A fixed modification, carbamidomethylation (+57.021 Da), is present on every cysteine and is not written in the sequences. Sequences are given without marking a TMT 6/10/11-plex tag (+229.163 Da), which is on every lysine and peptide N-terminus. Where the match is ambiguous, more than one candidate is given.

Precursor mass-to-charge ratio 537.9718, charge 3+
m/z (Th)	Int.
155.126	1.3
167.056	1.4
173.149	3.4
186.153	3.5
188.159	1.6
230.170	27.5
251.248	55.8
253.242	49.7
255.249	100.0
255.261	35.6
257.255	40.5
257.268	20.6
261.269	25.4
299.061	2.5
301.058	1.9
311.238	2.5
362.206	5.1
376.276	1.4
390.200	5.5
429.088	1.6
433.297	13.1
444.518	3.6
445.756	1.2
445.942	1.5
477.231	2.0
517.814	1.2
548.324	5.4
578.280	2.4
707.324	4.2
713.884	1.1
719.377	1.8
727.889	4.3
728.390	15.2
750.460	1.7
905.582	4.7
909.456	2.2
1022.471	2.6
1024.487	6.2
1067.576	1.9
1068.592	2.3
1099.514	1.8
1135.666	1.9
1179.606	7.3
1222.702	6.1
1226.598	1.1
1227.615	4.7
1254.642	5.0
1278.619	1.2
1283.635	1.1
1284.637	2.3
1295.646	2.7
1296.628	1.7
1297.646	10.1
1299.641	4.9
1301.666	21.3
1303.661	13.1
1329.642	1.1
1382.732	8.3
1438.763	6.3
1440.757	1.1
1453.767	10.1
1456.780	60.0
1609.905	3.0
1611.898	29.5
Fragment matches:
| m/z | ion |
|---|---|
| 376.276 | y1 |
| 433.297 | y2 |
| 548.324 | y3 |
| 905.582 | y4 |
| 517.814 | y5(2+) |
| 1135.666 | y6 |
| 1222.702 | y7 |
| 390.200 | b1 |
| 477.231 | b2 |
| 578.280 | b3 |
| 707.324 | b4 |
| 1179.606 | b6 |
| 362.206 | a1 |
| 1611.898 | precursor |
| 230.170 | tag ion |
Ranking:
#1 CSTEKDGK: 0.90
Theoretical neutral mass: 1610.8906 Da; Share of listed intensity explained: 18%; Backbone bonds with an ion: 7 of 7; Species: Cyprinodon variegatus; Neutral mass: 1610.894 Da; Stretches of unproven order: none

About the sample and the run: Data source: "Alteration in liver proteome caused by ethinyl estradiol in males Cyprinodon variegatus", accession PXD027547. The sample was prepared from Cyprinodon variegatus. Experimental condition: run type: fraction series; material: liver; sex: male; TMT mix: 5 ethinyl estradiol 100 ng/L pools and 5 solvent control (DMSO) pools; time: 7 days exposure. Proteins were digested with trypsin. MS instrument: LTQ Orbitrap Elite.